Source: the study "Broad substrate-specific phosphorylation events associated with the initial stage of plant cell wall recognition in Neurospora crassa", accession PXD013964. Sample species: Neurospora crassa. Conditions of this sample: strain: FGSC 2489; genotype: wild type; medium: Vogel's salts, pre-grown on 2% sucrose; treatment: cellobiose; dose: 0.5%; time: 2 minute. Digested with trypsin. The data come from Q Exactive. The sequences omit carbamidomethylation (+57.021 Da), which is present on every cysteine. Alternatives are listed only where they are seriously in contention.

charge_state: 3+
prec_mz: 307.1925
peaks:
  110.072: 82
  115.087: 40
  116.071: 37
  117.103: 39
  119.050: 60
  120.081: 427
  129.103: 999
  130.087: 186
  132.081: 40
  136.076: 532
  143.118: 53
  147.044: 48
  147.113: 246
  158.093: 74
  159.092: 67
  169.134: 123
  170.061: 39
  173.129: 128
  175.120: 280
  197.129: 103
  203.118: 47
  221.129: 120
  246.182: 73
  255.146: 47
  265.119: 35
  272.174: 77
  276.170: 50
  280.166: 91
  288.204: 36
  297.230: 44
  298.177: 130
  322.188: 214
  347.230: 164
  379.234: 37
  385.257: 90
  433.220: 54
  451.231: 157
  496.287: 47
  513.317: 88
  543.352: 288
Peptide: TFKPVTVK
Confidence: 0.99
PTMs: none
Mass error: +2.0 ppm
Backbone bonds with an ion: 4 of 7
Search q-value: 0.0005
Order taken from the database: T1-K3, P4-V5
Marked peaks:
mz,ion
129.103,y1-H2O
120.081,F immonium
543.352,y5
147.113,y1
130.087,y1-NH3
347.230,y3
298.177,int(PVT)
221.129,a2
280.166,int(PVT-H2O)
246.182,y2